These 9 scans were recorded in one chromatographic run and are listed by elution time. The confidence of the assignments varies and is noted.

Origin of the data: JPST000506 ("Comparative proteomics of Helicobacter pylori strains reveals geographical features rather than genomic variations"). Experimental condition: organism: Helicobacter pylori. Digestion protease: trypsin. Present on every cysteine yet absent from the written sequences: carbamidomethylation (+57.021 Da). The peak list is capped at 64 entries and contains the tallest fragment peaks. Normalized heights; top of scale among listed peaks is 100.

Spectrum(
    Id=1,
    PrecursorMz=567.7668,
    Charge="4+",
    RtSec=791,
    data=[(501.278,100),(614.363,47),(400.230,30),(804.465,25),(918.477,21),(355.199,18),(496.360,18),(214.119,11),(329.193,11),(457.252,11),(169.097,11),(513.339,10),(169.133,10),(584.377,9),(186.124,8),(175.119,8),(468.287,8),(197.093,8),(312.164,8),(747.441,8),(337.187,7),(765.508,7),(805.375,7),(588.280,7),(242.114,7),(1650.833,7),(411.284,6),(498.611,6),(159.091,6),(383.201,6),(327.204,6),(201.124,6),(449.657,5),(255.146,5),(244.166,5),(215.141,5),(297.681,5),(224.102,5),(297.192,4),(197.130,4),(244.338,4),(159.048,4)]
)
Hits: no confident match
Observed mass: 2267.038 Da

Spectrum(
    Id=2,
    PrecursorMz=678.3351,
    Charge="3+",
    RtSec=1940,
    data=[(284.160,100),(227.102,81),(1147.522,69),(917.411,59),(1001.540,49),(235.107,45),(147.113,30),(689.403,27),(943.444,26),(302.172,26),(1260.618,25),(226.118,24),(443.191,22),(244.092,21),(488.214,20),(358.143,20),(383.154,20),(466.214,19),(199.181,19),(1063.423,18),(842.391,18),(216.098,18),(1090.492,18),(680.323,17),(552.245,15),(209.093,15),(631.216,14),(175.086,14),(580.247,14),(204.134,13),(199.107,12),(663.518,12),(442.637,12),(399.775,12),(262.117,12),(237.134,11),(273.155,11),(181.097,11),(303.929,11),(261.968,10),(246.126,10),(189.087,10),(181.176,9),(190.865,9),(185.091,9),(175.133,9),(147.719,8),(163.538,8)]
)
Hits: no confident match
Observed mass: 2031.983 Da

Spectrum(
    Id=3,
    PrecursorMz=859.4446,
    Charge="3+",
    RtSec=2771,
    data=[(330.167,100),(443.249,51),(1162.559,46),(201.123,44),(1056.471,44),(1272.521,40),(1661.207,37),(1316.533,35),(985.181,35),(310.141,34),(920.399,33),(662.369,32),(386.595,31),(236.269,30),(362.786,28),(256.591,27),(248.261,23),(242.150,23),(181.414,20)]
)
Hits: no reliable match
Observed mass: 2575.312 Da

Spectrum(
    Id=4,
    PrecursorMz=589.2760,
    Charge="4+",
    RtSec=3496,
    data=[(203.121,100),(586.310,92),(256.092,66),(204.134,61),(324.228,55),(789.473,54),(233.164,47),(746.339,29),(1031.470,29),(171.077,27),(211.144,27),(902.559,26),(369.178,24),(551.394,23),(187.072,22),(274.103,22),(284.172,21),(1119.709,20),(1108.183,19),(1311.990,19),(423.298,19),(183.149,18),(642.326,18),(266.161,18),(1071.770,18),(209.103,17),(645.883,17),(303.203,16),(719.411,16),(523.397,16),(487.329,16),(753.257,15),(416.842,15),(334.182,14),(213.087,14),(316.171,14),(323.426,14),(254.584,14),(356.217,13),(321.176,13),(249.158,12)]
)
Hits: no reliable match
Observed mass: 2353.075 Da

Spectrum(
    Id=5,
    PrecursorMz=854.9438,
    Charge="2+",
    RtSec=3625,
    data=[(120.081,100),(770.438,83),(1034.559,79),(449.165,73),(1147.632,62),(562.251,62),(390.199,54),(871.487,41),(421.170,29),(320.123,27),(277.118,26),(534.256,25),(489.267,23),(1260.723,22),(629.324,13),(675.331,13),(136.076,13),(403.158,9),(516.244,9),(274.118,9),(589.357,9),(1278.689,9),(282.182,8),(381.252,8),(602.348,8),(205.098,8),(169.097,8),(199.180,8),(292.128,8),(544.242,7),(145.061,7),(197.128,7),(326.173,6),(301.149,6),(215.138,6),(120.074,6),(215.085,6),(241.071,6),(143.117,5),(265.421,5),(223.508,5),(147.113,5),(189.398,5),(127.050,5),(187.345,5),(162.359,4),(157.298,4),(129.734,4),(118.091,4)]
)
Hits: unassigned
Observed mass: 1707.873 Da

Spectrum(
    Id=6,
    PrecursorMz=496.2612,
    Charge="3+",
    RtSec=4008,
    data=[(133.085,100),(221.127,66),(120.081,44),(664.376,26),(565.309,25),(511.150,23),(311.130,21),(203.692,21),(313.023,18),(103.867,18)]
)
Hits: {"TFGFLQEVNYLR": 0.60}
Observed mass: 1485.762 Da
Peak labels:
imm(F): 120.08
a2: 221.13
y4: 565.31
y5: 664.38

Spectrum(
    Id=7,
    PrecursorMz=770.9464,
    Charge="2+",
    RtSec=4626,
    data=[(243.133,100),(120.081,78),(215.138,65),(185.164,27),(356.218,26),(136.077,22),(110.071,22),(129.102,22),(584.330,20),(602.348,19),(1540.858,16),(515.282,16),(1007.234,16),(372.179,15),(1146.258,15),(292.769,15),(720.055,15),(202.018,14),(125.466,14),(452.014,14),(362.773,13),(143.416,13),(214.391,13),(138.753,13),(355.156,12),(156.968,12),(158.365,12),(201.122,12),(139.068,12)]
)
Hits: {"IEIVLEELVIENK": 0.70}
Observed mass: 1539.878 Da
Peak labels:
y1-H2O: 129.10
a2: 215.14
b2: 243.13
b3: 356.22
int LEE: 372.18
y5-H2O: 584.33
y5: 602.35

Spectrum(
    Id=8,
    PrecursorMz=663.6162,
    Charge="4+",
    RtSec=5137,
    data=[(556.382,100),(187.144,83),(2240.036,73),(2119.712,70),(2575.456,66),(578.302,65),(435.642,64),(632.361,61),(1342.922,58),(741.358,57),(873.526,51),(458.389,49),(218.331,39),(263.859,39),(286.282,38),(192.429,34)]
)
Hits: {"HLAQAGYIYQVGSGIYNFLPLAKK": 0.60}
Observed mass: 2650.436 Da
Peak labels:
y5: 556.38
b6: 578.30
b7: 741.36

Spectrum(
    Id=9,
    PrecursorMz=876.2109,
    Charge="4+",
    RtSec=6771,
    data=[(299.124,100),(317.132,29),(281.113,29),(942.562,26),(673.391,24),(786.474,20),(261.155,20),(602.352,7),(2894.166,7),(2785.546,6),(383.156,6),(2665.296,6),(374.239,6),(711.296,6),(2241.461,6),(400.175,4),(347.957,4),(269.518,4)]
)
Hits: unidentified
Observed mass: 3500.814 Da